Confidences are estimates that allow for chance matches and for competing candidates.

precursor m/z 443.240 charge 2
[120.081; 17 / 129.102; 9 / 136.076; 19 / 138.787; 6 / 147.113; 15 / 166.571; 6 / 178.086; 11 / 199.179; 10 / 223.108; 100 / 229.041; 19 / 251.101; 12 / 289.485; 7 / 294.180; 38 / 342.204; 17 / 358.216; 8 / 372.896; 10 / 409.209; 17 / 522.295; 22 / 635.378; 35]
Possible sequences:
1. SYLLDFK (99%)
Modifications: none; Elemental formula: C43H64N8O12; Cleavages seen: 5 of 6; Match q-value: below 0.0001; Protein match: 5'-AMP-activated protein kinase catalytic subunit alpha-2 (PRKAA2, P54646); Position in protein: 464-470; Organism: Homo sapiens; Stretches of unproven order: S1-Y2
Annotation:
| m/z | ion |
|---|---|
| 223.108 | a2 |
| 294.180 | y2 |
| 635.378 | y5 |
| 522.295 | y4 |
| 136.076 | imm(Y) |
| 409.209 | y3 |
| 342.204 | internal LLD |
| 120.081 | imm(F) |
| 147.113 | y1 |
| 251.101 | b2 |
| 129.102 | y1-H2O |

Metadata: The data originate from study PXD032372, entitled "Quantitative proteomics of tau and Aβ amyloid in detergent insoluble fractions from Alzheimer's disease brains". Biological source: Homo sapiens. Conditions of this sample: material: frontal cortex; clinical group: Alzheimer's disease. The proteins had been digested by trypsin. Instrument: Orbitrap Eclipse; fragmentation: HCD.